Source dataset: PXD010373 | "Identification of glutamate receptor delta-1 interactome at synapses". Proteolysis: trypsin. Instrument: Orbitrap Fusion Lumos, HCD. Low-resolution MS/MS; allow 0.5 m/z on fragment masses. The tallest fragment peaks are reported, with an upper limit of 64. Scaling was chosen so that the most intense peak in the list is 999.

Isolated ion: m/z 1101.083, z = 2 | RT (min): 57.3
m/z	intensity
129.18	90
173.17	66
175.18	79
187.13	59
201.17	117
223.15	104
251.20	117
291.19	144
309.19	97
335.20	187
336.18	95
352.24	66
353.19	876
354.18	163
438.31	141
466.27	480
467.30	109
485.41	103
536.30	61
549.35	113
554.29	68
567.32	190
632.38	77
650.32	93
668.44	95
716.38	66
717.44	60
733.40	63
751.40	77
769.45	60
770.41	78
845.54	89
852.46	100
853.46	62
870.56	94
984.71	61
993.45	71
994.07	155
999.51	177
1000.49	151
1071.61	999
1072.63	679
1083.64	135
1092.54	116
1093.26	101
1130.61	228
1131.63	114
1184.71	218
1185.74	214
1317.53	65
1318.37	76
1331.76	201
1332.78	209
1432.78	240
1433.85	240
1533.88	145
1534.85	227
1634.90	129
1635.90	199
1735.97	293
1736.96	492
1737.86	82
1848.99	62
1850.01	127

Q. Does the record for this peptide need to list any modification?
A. No reportable modification.

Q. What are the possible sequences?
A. NTHITTTTFIPEQIQTLSR, secure, 99%

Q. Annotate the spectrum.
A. y9 = 1071.61; b3 = 353.19; y9 iso1 = 1072.63; b4 = 466.27; y15 = 1735.97; y12 iso1 = 1433.85; y12 = 1432.78; b10 = 1130.61; y10 = 1184.71; y11 iso1 = 1332.78; y11 = 1331.76; b5 = 567.32; b3-H2O = 335.20; b9-H2O = 999.51; b3 iso1 = 354.18; y13 = 1533.88; a4 = 438.31; y14 = 1634.90; b10 iso1 = 1131.63; b5-H2O = 549.35; b4 iso1 = 467.30; b8-H2O = 852.46; b6 = 668.44; b8 = 870.56; b6-H2O = 650.32; y7 = 845.54; y1 = 175.18; b7-H2O = 751.40; y17²⁺ = 993.45; y16 = 1848.99; y9²⁺ = 536.30; y17-H2O²⁺ = 984.71; b7 = 769.45

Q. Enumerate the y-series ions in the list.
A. y1, y7, y9, y10, y11, y12, y13, y14, y15, y16 and y17.

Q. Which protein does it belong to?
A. Glutamate receptor ionotropic, delta-2 (Grid2, Q61625), residues 924 to 942.